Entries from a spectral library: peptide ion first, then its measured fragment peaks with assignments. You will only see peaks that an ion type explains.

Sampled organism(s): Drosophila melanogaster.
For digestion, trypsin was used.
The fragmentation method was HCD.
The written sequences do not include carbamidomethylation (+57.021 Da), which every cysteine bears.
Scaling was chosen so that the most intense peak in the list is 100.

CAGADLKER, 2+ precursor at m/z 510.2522
101.072 6 int. AG-CO
129.066 7 int. AG
133.044 22 a1
175.120 19 y1
204.081 70 a2
232.076 29 b2
289.097 15 b3
304.163 10 y2
432.258 10 y3
501.740 7 parent-NH3++
545.341 33 y4
660.372 25 y5
731.409 12 y6
788.430 100 y7
859.467 22 y8
Chance of being right: 0.99

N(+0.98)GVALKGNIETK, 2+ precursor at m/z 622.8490
129.103 100 y1-H2O
130.087 21 y1-NH3
147.113 51 y1
230.152 12 y2-H2O
244.130 18 a3
248.161 62 y2
272.125 36 b3
315.167 20 a4
343.163 44 b4
614.337 13 parent-NH3++
661.354 57 y6
789.453 48 y7
902.535 22 y8
973.568 25 y9
Chance of being right: 0.95